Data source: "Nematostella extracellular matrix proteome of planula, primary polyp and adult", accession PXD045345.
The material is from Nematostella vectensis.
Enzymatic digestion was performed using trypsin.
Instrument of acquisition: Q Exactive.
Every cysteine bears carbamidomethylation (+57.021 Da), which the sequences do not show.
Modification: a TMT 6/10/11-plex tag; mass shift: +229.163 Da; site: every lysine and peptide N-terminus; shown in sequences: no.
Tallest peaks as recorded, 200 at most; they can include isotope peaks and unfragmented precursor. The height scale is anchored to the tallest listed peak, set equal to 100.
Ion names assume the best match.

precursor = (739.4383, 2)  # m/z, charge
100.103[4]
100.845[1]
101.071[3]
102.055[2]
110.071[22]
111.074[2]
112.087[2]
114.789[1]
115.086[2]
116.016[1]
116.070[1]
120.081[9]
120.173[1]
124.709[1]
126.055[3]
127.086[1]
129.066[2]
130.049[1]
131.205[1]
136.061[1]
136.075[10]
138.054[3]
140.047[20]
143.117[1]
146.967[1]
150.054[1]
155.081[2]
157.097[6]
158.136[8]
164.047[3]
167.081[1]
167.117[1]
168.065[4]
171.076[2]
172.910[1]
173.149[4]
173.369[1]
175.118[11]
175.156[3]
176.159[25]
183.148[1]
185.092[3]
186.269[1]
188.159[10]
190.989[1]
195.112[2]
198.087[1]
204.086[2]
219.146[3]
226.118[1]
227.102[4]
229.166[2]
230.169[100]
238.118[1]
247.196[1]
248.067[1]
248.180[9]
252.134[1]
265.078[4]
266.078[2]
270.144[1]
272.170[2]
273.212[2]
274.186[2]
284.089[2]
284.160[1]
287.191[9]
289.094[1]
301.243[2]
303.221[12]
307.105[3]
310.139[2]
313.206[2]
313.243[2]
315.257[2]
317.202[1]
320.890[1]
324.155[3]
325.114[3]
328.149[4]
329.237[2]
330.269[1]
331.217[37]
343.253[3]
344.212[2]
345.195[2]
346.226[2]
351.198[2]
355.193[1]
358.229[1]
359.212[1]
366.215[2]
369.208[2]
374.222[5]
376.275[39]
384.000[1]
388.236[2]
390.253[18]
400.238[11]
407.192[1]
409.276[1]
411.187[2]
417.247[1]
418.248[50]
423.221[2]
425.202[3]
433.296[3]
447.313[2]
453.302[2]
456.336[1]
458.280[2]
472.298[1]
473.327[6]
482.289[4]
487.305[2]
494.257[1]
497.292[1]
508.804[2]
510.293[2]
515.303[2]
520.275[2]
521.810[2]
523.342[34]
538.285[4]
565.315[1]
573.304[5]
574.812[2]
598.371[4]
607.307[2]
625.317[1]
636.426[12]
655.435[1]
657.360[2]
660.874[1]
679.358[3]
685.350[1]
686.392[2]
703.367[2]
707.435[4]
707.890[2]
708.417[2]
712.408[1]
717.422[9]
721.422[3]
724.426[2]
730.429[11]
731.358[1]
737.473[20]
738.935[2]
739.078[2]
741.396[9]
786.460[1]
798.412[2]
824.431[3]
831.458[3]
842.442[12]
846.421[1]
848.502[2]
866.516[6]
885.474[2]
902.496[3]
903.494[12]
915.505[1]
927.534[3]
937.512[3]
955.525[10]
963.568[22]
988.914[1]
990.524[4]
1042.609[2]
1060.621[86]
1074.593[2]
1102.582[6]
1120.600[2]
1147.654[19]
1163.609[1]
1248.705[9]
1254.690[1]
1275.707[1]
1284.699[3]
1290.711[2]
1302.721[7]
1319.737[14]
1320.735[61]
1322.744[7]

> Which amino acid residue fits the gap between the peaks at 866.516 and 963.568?
The step is 97.052; proline (P) has residue mass 97.053 and matches it.

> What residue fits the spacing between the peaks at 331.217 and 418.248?
Gap: 87.031 | Match: serine (S) | Residue mass: 87.032

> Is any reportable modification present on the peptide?
No, there is none to report.

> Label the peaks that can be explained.
376.275 -> y1 +K; 523.342 -> y2 +F; 636.426 -> y3 +I; 737.473 -> y4 +T; 866.516 -> y5 +E; 963.568 -> y6 +P; 482.289 -> y6^2+; 1060.621 -> y7 +P; 1147.654 -> y8 +S; 331.217 -> b1 +T; 418.248 -> b2 +S; 515.303 -> b3 +P; 741.396 -> b5 +PE; 842.442 -> b6 +T; 955.525 -> b7 +I; 848.502 -> y5-H2O; 1042.609 -> y7-H2O; 521.810 -> y7-H2O^2+; 400.238 -> b2-H2O; 497.292 -> b3-H2O; 824.431 -> b6-H2O; 937.512 -> b7-H2O; 303.221 -> a1; 390.253 -> a2; 487.305 -> a3; 927.534 -> a7; 730.429 -> parent-H2O^2+; 157.097 -> internal SP-CO; 167.081 -> internal SP-H2O; 167.117 -> internal PP-CO; 185.092 -> internal SP; 195.112 -> internal PP; 227.102 -> internal PE; 310.139 -> internal PET-H2O; 324.155 -> internal PPE; 328.149 -> internal PET; 411.187 -> internal SPPE; 425.202 -> internal PPET; 538.285 -> internal PPETI; 685.350 -> internal PPETIF; 102.055 -> immonium E; 120.081 -> immonium F; 230.169 -> tag ion

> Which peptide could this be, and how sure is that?
TSPPETIFK, 99%

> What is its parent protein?
Thioredoxin domain-containing protein (NEMVEDRAFT_v1g237233, A7SG87), residues 404 to 412.

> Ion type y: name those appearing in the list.
y1, y2, y3, y4, y5, y6, y7 and y8.